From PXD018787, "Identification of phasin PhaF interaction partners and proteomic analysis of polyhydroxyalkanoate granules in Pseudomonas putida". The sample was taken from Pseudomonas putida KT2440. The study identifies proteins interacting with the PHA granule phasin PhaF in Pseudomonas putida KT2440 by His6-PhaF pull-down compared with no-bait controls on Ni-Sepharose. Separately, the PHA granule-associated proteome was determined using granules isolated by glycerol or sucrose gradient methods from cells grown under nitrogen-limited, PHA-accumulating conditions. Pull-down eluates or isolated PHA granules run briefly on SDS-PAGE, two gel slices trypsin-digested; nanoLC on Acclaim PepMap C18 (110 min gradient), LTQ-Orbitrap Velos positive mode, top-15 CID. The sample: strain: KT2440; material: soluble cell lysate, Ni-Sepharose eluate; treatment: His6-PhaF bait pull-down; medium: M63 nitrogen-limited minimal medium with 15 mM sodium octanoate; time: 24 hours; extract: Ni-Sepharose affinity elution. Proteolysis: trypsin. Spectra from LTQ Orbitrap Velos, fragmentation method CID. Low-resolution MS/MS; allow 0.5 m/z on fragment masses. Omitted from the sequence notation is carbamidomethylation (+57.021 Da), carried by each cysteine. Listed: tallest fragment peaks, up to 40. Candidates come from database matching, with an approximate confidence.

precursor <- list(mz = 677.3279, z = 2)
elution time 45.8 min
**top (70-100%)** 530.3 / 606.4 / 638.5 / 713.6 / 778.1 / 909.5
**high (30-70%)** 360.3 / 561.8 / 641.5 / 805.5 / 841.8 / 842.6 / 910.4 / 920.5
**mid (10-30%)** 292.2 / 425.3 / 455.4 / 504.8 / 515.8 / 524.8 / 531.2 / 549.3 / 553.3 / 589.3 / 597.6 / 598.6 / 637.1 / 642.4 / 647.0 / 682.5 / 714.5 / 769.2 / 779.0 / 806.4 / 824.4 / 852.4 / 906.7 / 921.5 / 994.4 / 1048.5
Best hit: AAYQDQFGLGQR
Est. probability: 99%
Formula: C59H88N18O19
Calculated mass: 1352.6473 Da
Precursor mass error: -4.5 ppm
Explained intensity: 36%
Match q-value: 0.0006
Source protein: Agglutination protein (tolC, Q88EE6)
Residues: 373-384
Organism: Pseudomonas putida
Measured neutral mass: 1352.641 Da
Peak identities: y3 at 360.3; y9++ at 524.8; y5 at 530.3; b5 at 549.3; y10++ at 606.4; y7 at 805.5; y7 iso1 at 806.4; b7 at 824.4; y8 at 920.5; y8 iso1 at 921.5; b9 at 994.4; y9 at 1048.5